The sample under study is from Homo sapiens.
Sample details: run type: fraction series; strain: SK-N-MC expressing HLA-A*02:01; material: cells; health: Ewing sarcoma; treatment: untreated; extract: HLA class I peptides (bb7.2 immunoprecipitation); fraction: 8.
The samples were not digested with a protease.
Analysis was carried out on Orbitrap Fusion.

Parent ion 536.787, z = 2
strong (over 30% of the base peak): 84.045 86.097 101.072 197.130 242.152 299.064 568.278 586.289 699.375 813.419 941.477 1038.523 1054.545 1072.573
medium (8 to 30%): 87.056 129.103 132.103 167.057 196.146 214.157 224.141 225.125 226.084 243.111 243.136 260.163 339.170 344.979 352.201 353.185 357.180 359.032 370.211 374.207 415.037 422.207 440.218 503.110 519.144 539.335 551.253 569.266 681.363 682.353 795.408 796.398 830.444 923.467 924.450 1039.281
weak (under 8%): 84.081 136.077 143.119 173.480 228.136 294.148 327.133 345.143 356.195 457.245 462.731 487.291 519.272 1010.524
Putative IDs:
1) QLQSEINQL: secure
Explained intensity: 65%
Taxon: Homo sapiens
Order taken from the database: Q1-L2
Marked peaks:
y1 +L: 132.103
y2 +Q: 260.163
y3 +N: 374.207
y4 +I: 487.291
b2 +QL: 242.152
b3 +Q: 370.211
b4 +S: 457.245
b5 +E: 586.289
b6 +I: 699.375
b7 +N: 813.419
b8 +Q: 941.477
y2-NH3: 243.136
y3-H2O: 356.195
y3-NH3: 357.180
b2-H2O: 224.141
b2-NH3: 225.125
b3-H2O: 352.201
b3-NH3: 353.185
b4-NH3: 440.218
b5-H2O: 568.278
b5-NH3: 569.266
b6-H2O: 681.363
b6-NH3: 682.353
b7-H2O: 795.408
b7-NH3: 796.398
b8-H2O: 923.467
b8-NH3: 924.450
a1: 101.072
a2: 214.157
parent: 1072.573
int IN: 228.136
int NQ: 243.111
int QSE-H2O: 327.133
int QSE: 345.143
Imm-E-H2O: 84.045
Imm-L/I: 86.097
Imm-N: 87.056